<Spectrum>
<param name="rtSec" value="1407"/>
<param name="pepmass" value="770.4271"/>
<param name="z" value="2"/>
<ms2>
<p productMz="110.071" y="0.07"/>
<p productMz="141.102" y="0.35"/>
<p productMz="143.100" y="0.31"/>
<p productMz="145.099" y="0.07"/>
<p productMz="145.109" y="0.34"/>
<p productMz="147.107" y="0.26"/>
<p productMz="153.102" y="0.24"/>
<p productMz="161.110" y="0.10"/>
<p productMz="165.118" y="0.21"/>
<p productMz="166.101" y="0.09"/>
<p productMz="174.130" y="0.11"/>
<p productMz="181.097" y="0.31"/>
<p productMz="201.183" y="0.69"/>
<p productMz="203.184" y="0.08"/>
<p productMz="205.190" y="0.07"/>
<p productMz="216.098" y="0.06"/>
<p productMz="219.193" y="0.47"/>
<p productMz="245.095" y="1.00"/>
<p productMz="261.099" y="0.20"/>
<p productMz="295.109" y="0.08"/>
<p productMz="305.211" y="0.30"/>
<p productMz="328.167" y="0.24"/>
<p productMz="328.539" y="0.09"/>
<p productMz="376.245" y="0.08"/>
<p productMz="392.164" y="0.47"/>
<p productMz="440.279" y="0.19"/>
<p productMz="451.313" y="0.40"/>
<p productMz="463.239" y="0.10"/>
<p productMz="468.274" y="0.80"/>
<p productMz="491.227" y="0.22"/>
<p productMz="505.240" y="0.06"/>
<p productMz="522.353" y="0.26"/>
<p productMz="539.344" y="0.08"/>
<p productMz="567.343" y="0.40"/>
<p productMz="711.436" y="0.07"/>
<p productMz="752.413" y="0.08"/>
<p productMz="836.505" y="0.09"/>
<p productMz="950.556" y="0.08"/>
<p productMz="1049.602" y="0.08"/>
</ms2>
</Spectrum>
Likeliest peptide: PM[+15.9949]FVVNTNVAK[+304.2054] - weak, 55%; P[+15.9949]MFVVNTNVAK[+304.2054] - weak, 45%
The doubt is over which residue is modified.
Protein: Macrophage migration inhibitory factor (MIF, A0A2I6QR47); Precursor neutral mass: 1538.840 Da
Peaks accounted for for the first candidate: 245.095 b2, 392.164 b3, 451.313 y1, 181.097 b2-CH4SO, 305.211 whole tag, 522.353 y2, 328.167 b3-CH4SO, 491.227 b4, 836.505 y5, 950.556 y6

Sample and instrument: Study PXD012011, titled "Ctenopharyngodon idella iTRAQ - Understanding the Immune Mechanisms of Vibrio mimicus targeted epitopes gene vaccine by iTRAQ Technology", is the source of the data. Sample species: Ctenopharyngodon idella. The peptides result from digestion with trypsin. MS used: Q Exactive.